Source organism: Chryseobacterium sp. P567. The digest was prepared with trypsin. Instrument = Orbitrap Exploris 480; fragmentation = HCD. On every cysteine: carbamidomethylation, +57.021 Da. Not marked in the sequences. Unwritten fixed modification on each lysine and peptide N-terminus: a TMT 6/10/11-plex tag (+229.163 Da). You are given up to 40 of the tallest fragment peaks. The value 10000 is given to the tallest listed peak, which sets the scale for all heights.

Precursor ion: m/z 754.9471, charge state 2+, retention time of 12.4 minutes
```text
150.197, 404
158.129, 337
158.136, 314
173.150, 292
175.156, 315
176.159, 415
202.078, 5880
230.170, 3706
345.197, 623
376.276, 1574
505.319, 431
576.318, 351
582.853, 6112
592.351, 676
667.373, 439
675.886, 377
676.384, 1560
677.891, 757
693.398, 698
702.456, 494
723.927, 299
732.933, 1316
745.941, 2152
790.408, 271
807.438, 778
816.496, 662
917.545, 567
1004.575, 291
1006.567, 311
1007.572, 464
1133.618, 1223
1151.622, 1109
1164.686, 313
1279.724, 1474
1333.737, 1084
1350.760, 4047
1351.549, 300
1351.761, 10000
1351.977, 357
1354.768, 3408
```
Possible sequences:
1. DKNTSEK (prob. 99%)
Precursor error: -1.2 ppm
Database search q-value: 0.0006
Stretches of unproven order: none
Peak annotations:
- tag ion, 230.170
- b1, 345.197
- y1, 376.276
- y2, 505.319
- y6^2, 582.853
- y3, 592.351
- y4, 693.398
- b2, 702.456
- p-H2O^2, 745.941
- y5-NH3, 790.408
- y5, 807.438
- b3, 816.496
- b4, 917.545
- b5, 1004.575
- b6, 1133.618